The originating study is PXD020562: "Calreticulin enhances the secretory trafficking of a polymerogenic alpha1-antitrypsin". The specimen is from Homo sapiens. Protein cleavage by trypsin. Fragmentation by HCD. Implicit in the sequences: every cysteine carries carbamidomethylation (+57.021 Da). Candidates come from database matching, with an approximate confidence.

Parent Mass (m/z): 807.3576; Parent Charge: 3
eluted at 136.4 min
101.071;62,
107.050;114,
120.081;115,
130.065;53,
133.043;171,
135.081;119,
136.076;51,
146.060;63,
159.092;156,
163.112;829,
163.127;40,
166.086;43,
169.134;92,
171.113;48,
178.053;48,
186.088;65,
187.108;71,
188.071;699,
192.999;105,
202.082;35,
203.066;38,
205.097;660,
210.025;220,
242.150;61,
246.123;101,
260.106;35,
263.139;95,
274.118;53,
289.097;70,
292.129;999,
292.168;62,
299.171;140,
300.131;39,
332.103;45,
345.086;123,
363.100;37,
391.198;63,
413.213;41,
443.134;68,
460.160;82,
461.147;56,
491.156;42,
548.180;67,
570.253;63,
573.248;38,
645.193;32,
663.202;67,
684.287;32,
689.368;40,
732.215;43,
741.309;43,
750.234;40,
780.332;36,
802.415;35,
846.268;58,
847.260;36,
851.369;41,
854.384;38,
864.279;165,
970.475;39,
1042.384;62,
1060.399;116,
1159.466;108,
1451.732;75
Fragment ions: {"205.097": "y1 +W", "292.129": "y2 +S", "391.198": "y3 +V", "689.368": "y6 +QGI", "203.066": "b2 +DS", "363.100": "b3 +C", "491.156": "b4 +Q", "548.180": "b5 +G", "663.202": "b6 +D", "750.234": "b7 +S", "864.279": "b9 +GG", "1060.399": "b11 +PV", "1159.466": "b12 +V", "274.118": "y2-H2O", "345.086": "b3-H2O", "645.193": "b6-H2O", "732.215": "b7-H2O", "846.268": "b9-H2O", "847.260": "b9-NH3", "1042.384": "b11-H2O", "171.113": "int(GI)", "186.088": "int(QG)", "187.108": "int(VS)", "202.082": "int(SGG)", "242.150": "int(QL)", "260.106": "int(VC)", "289.097": "int(CQ)", "299.171": "int(GQL)", "300.131": "int(NGQ)", "332.103": "int(CNG)", "413.213": "int(NGQL)", "460.160": "int(CNGQ)", "461.147": "int(CQGD)", "101.071": "Imm-Q", "133.043": "Imm-C(cam)", "159.092": "Imm-W"}
Possible sequences: {"DSCQGDSGGPVVCNGQLQGIVSW": "99%"}
Molecular formula: C99H154N30O37S2 | Calculated mass: 2419.0533 Da | Mass error: -0.9 ppm | Bond coverage: 13 of 22 | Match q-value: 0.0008 | Cleavage: one end was not made by the enzyme